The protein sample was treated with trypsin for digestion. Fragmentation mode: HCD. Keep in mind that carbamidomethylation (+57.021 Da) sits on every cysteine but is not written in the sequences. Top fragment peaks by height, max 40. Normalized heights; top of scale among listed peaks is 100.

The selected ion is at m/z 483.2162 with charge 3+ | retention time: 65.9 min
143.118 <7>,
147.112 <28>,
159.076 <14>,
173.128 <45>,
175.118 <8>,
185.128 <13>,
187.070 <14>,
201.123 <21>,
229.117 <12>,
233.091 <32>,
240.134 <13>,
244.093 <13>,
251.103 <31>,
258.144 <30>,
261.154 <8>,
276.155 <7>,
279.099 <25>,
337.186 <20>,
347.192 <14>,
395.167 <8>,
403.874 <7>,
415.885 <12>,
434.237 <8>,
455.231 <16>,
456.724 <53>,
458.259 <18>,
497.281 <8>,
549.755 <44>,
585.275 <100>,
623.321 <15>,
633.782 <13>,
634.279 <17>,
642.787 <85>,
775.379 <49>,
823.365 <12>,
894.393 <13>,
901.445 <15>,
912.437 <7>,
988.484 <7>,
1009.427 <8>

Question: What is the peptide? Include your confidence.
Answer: YDAGEHGLQ[Deamidated]EAEK
How sure: high, 99%

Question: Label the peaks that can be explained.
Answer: y1 at 147.112; internal DA-CO at 159.076; internal DA at 187.070; internal DAG at 244.093; a2 at 251.103; y2-H2O at 258.144; y2 at 276.155; b2 at 279.099; y3 at 347.192; internal AGEH at 395.167; y8^2+ at 456.724; y10^2+ at 549.755; y11^2+ at 585.275; y12-H2O^2+ at 633.782; y12-NH3^2+ at 634.279; y12^2+ at 642.787; y7 at 775.379; y8 at 912.437

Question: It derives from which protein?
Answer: Ubiquitin carboxyl-terminal hydrolase 7 (USP7, Q93009), residues 379 to 391.